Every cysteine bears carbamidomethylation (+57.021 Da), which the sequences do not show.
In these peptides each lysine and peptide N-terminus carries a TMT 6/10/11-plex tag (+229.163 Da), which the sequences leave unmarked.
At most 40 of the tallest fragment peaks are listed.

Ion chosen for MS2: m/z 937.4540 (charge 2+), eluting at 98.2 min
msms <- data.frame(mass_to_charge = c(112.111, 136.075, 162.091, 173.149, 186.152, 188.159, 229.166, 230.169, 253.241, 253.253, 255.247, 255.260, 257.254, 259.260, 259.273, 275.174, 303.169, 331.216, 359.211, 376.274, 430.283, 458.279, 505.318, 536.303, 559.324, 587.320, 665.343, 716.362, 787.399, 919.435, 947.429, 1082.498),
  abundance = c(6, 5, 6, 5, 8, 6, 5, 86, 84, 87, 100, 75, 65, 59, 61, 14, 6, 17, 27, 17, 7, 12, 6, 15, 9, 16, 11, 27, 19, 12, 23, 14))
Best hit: EVEEACYVECK
Reliability: 99%
Mods: only the fixed ones; Formula: C74[13C]8H130N16[15N]2O27S2; Monoisotopic mass: 1872.9003 Da; Precursor mass error: -3.7 ppm; Bond coverage: 9 of 10; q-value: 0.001; Neutral mass: 1872.893 Da; Order not shown by the fragments: Y7-V8
Identified fragments:
136.075	imm Y
230.169	whole tag
331.216	a1
359.211	b1
376.274	y1
430.283	a2
458.279	b2
536.303	y2
559.324	a3
587.320	b3
665.343	y3
716.362	b4
787.399	b5
919.435	a6
947.429	b6

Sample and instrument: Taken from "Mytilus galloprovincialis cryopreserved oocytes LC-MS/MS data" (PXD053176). Derived from Mytilus galloprovincialis. Experimental condition: material: oocytes; multiplexed conditions: seawater control, DMSO 1.5 M, ethylene glycol 1.5 M, each cryoprotectant with flash freezing or monitored slow freezing; fraction: 1. Proteolysis was carried out with trypsin. The mass spectrometer was LTQ Orbitrap Elite.